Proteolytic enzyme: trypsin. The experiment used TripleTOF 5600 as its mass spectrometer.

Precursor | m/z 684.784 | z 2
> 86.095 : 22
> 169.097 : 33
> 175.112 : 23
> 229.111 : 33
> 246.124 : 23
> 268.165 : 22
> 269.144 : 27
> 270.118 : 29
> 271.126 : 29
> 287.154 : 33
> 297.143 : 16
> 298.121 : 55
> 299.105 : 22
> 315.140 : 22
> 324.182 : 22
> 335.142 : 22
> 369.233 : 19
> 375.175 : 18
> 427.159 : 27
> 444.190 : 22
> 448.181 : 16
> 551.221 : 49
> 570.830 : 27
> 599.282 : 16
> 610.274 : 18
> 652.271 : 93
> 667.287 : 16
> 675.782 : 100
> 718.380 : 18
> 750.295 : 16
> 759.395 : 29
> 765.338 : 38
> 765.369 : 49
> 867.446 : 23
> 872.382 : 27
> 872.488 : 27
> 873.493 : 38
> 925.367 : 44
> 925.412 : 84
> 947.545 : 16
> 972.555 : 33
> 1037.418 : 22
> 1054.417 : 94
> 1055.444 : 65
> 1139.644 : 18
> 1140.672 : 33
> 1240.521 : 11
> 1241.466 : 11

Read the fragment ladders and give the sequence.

Precursor: m/z 684.784; charge: 2+; neutral mass: 1367.553 Da.

The y series is read from the C-terminus and starts from water plus a proton (19.018):
y 551.221: +532.203 = residues left unassigned
y 652.271: +101.050 = T
y 765.369: +113.098 = L/I
y 1240.521: +475.152 = residues left unassigned
From the last y ion to the intact peptide (MH+): 128.04 = Q

Take a proton (1.007) as the start and read the b series from the N-terminus:
b2 315.140: +314.133 = maybe Q + W; order not shown
b3 444.190: +129.050 = E

Joining the ladders at b 315.140 and y 1240.521: 186.09 = W
Joining the ladders at b 444.190 and y 765.369: 160.01 = C(+57.02)

What the steps support is QWEC[Carbamidomethyl]LT[532.203 Da]; they leave the rest open. L = Leu or Ile.

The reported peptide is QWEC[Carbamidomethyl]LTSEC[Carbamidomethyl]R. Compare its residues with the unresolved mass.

Gap 532.203 -> SEC[Carbamidomethyl]R (532.206)
Total: 1367.560 Da calculated, 1367.553 Da from the precursor.

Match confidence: very high, 99%
Ions assigned: {"y4": 551.221, "y5": 652.271, "y6": 765.369, "y8": 1054.417, "y9": 1240.521, "b2": 315.140, "b3": 444.190, "y8-NH3": 1037.418, "b2-NH3": 298.121, "b3-NH3": 427.159, "a2": 287.154, "precursor-H2O++": 675.782, "imm(L/I)": 86.095}